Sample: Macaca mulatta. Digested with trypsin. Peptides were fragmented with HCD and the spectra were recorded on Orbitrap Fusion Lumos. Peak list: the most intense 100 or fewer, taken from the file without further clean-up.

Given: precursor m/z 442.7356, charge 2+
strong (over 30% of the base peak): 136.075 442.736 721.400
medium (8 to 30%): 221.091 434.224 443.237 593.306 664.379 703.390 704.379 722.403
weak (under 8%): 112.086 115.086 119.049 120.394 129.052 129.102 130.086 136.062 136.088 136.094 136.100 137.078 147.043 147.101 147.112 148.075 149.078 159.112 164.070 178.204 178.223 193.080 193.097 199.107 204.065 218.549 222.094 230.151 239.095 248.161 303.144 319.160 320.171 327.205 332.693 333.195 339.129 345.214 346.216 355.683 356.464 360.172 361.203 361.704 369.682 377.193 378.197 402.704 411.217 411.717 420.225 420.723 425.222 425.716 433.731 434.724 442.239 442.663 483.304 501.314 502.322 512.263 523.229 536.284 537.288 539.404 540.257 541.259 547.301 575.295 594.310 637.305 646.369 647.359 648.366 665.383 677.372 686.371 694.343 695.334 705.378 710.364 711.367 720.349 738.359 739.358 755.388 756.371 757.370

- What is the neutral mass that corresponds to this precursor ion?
  (m/z − 1.00728) × 2 = 883.457 Da.

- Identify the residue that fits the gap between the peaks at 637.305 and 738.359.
  The step is 101.054; threonine (T) has residue mass 101.048 and matches it.

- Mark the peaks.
  imm. R-17 112.086, y1-18 129.102, y1-17 130.086, imm. Y 136.075, y1 147.112, a2 193.097, internal PT 199.107, b2 221.091, b2 isotope 222.094, y2-18 230.151, y2 248.161, b5^2 319.160, internal YR 320.171, y3-18 327.205, y5^2 332.693, y5^2 isotope 333.195, y3 345.214, y3 isotope 346.216, y6^2 361.203, y6^2 isotope 361.704, b6^2 369.682, internal GYR 377.193, internal GYR isotope 378.197, p-18^2 433.731, p-17^2 434.224, p-17^2 isotope 434.724, p^2 442.736, p^2 isotope 443.237, y4-18 483.304, y4 501.314, y4 isotope 502.322, a4 512.263, b4-17 523.229, b4 540.257, b4 isotope 541.259, b5 637.305, y5-18 646.369, y5-17 647.359, y5-17 isotope 648.366, y5 664.379, y5 isotope 665.383, y6-18 703.390, y6-17 704.379, y6-17 isotope 705.378, a6 710.364, a6 isotope 711.367, b6-18 720.349, y6 721.400, y6 isotope 722.403, b6 738.359, b6 isotope 739.358

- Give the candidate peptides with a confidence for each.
  YGYRPTK, probability 0.99

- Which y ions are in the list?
  y1, y2, y3, y4, y5 and y6.

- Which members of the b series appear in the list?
  b2, b4, b5 and b6.